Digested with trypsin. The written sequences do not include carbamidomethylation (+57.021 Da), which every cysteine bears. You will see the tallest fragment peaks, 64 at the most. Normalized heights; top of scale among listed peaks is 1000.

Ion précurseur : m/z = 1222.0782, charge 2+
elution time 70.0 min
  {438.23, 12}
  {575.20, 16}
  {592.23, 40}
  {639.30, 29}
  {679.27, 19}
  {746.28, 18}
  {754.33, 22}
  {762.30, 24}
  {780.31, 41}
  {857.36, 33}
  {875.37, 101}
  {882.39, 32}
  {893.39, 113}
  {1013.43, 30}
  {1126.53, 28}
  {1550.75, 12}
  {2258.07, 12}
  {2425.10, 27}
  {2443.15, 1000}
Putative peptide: ANAGDYSTLPDIVLMQDNSYQK
How sure: almost certain, 99%
Modifications: none
Elemental formula: C105H163N27O38S
Theoretical neutral mass: 2442.1373 Da
Mass error: +1.9 ppm
Bond coverage: 11 of 21
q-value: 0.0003
Neutral mass: 2442.142 Da
Specificity: one end was not made by the enzyme
Order not shown by the fragments: A1-N2, A3-Y6, P10-V13, N18-S19, Y20-K22
Interpreted peaks:
y3 +YQK 438.23
y5 +NS 639.30
y6 +D 754.33
y7 +Q 882.39
y8 +M 1013.43
y9 +L 1126.53
y13 1550.75
y20 2258.07
b6 592.23
b7 +S 679.27
b8 +T 780.31
b9 +L 893.39
b6-NH3 575.20
b8-H2O 762.30
b9-H2O 875.37
prec 2443.15